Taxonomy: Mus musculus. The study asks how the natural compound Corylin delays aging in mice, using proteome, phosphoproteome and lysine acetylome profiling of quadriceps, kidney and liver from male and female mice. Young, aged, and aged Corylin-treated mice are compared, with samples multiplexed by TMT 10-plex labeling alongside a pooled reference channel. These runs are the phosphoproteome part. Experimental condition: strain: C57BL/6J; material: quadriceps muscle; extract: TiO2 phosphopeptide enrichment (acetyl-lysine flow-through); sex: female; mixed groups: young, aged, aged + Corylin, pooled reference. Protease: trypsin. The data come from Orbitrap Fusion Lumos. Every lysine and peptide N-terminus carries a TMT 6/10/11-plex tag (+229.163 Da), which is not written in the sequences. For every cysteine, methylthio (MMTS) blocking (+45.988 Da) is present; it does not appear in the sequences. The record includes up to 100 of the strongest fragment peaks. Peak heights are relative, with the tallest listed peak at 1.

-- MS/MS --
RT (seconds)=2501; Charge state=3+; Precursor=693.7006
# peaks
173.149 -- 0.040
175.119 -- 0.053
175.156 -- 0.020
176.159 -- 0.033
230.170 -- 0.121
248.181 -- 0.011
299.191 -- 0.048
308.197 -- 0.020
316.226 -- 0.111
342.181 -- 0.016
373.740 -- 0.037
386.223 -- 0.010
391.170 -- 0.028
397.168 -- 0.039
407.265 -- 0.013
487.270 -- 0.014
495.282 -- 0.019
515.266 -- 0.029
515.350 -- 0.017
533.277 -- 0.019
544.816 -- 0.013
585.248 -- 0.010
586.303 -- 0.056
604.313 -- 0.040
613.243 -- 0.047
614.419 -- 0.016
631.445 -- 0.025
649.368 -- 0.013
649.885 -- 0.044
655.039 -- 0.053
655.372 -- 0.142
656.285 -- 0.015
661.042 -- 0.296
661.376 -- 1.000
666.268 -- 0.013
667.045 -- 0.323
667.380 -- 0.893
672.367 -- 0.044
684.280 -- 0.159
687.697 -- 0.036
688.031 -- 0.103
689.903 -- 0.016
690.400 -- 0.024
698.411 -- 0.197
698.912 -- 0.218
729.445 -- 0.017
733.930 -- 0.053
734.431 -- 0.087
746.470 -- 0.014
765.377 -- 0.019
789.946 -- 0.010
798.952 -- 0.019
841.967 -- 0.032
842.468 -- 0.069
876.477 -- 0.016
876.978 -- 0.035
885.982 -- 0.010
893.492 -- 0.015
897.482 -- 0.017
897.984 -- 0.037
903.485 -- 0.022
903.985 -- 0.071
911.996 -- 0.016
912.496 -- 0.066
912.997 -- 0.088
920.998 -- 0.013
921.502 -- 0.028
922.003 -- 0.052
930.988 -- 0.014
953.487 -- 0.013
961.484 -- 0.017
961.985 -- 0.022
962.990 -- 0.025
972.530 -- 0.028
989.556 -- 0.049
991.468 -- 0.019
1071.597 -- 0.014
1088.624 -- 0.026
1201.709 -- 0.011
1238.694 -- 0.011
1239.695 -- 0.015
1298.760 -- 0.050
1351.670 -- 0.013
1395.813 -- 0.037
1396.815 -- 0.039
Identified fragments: y1 (175.12), y3 (631.45), y3++ (316.23), y4 (746.47), y4++ (373.74), y6 (989.56), y6++ (495.28), y7 (1088.62), y7++ (544.82), y8 (1201.71), y9 (1298.76), y9++ (649.89), y10 (1395.81), y10++ (698.41), y11++ (733.93), y13++ (841.97), b1 (397.17), b3 (613.24), b4 (684.28), b7 (991.47), y2-NH3 (515.35), y3-NH3 (614.42), y4-NH3 (729.45), y6-NH3 (972.53), y7-NH3 (1071.60), y10-NH3++ (689.90), b2-H3PO4 (386.22), b3-H3PO4 (515.27), b4-H3PO4 (586.30), b4-H2O (666.27), b7-H3PO4 (893.49), a3 (585.25), a4 (656.29), prec-H3PO4+++ (661.04), prec-H2O+++ (687.70), prec-NH3+++ (688.03), internal PPL (308.20), internal PPLV (407.27), whole tag (230.17), y10-NH3++ M+1 (690.40), y10++ M+1 (698.91), y11++ M+1 (734.43), y10 M+1 (1396.82)
Best match: S[+79.9663]SEAPPLVNEDVKR
Conf.: 0.98
Other possibilities: none in contention
Calculated monoisotopic mass: 2078.0815 Da
Matched intensity: 39%
Bond coverage: 10 of 13
Organism: Mus musculus
Neutral mass: 2078.080 Da
Specificity: one end was not made by the enzyme